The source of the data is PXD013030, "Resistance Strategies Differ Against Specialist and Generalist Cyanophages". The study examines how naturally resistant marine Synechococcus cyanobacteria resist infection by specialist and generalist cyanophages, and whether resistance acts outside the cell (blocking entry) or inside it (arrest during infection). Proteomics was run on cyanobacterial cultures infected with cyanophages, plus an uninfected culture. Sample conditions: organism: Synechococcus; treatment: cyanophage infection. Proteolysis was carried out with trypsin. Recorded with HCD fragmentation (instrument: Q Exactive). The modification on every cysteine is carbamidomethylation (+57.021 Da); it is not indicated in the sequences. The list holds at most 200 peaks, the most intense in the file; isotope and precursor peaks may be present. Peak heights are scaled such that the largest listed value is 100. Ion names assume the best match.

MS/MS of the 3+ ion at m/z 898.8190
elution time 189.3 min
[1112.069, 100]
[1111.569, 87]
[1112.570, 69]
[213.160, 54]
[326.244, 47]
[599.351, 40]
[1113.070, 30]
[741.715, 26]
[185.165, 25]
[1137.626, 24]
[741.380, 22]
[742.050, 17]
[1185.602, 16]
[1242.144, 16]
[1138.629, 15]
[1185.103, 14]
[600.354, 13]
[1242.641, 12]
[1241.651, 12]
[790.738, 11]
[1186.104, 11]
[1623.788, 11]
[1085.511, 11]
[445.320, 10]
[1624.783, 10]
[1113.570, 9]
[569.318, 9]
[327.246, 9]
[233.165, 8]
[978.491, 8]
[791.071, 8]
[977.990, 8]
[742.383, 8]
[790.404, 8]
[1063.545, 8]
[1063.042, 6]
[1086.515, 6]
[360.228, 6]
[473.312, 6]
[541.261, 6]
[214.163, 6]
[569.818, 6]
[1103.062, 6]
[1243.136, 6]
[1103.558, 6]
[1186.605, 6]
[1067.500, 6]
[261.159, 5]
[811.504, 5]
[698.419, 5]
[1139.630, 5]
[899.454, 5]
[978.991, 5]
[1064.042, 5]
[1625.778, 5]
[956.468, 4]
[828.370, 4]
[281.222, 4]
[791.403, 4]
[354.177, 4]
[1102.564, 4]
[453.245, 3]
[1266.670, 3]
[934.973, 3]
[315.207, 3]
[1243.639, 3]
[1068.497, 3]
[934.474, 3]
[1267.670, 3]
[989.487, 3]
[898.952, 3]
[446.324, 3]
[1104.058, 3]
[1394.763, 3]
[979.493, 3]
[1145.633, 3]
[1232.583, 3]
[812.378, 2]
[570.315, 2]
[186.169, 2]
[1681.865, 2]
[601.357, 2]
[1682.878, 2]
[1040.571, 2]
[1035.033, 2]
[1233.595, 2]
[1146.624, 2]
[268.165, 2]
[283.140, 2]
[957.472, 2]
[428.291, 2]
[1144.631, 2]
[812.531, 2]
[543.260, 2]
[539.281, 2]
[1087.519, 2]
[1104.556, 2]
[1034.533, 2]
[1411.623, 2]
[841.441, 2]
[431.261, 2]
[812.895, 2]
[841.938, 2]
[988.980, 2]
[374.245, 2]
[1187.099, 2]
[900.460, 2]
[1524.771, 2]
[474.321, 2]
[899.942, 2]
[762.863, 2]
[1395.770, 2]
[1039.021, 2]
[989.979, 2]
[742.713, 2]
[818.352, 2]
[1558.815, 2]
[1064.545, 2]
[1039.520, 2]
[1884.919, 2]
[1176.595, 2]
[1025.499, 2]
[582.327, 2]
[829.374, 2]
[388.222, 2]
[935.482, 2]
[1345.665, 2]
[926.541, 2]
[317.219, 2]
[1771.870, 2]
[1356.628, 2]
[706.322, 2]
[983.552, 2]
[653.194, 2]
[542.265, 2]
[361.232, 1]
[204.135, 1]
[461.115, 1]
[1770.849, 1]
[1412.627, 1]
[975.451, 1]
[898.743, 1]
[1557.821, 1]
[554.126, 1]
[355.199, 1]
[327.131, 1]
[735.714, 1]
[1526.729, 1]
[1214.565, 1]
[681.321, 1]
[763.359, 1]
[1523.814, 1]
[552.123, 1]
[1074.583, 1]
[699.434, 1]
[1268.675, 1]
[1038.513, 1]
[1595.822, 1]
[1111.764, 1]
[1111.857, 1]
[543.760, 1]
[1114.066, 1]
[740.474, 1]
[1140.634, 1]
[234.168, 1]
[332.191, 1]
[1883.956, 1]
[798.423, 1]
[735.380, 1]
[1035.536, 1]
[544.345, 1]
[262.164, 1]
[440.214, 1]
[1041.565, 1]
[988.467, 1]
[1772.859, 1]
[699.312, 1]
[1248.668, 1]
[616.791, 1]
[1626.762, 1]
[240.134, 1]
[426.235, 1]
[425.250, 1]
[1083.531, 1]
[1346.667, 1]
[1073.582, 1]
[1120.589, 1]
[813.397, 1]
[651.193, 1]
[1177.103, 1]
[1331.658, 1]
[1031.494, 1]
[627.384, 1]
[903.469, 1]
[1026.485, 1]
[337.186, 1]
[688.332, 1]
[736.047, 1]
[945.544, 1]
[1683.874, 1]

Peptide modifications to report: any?
No, there is none to report.

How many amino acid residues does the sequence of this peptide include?
27 residues in total.

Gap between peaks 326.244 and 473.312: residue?
Difference 147.068, in line with phenylalanine (F) (residue mass 147.068).

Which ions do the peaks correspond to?
317.22: y(3) +AVK
431.26: y(4) +N
599.35: y(6) +PA
698.42: y(7) +V
811.50: y(8) +L
983.55: y(10) +GD
1040.57: y(11) +G
1137.63: y(12) +P
569.32: y(12)^2
1266.67: y(13) +E
1394.76: y(14) +K
1523.81: y(15) +E
1681.87: y(17) +SA
841.44: y(17)^2
934.47: y(19)^2 +AD
977.99: y(20)^2 +S
1034.53: y(21)^2 +L
1063.04: y(22)^2 +G
1111.57: y(23)^2 +P
1185.10: y(24)^2 +F
790.40: y(24)^3
1241.65: y(25)^2 +L
213.16: b(2) +LV
326.24: b(3) +L
473.31: b(4) +F
627.38: b(6) +PG
740.47: b(7) +L
1557.82: b(15)
1883.96: b(19)
582.33: y(6)-17
1248.67: y(13)-18
1102.56: y(23)-18^2
1103.06: y(23)-17^2
1176.60: y(24)-17^2
185.17: a(2)
445.32: a(4)
233.17: internal LF-28
261.16: internal LF
268.17: internal PGL
283.14: internal PAN
327.13: internal PGGD
337.19: internal KEP-18
354.18: internal PANA
355.20: internal KEP
360.23: internal VLF
426.24: internal PGLSA
440.21: internal PGGDL
453.25: internal PANAV
539.28: internal PGGDLV
541.26: internal PGLSAD
186.17: a(2) M+1
214.16: b(2) M+1
234.17: internal LF-28 M+1
262.16: internal LF M+1
327.25: b(3) M+1
361.23: internal VLF M+1
446.32: a(4) M+1
542.27: internal PGLSAD M+1
569.82: y(12)^2 M+1
570.32: y(12)^2 M+2
600.35: y(6) M+1
601.36: y(6) M+2
790.74: y(24)^3 M+1
791.07: y(24)^3 M+2
791.40: y(24)^3 M+3
841.94: y(17)^2 M+1
934.97: y(19)^2 M+1
935.48: y(19)^2 M+2
978.49: y(20)^2 M+1
978.99: y(20)^2 M+2
979.49: y(20)^2 M+3
1035.03: y(21)^2 M+1
1035.54: y(21)^2 M+2
1041.57: y(11) M+1
1063.55: y(22)^2 M+1
1064.04: y(22)^2 M+2
1064.55: y(22)^2 M+3
1103.56: y(23)-17^2 M+1
1104.06: y(23)-17^2 M+2
1104.56: y(23)-17^2 M+3
1112.07: y(23)^2 M+1
1112.57: y(23)^2 M+2
1113.07: y(23)^2 M+3
1138.63: y(12) M+1
1139.63: y(12) M+2
1140.63: y(12) M+3
1177.10: y(24)-17^2 M+1
1185.60: y(24)^2 M+1
1186.10: y(24)^2 M+2
1186.61: y(24)^2 M+3
1242.14: y(25)^2 M+1
1242.64: y(25)^2 M+2
1243.14: y(25)^2 M+3
1267.67: y(13) M+1
1268.68: y(13) M+2
1395.77: y(14) M+1
1558.82: b(15) M+1
1682.88: y(17) M+1
1683.87: y(17) M+2

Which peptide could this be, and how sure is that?
LVLFPGLSADSAEKEPGGDLVPANAVK
Match probability: 99%
Alternative assignments: none found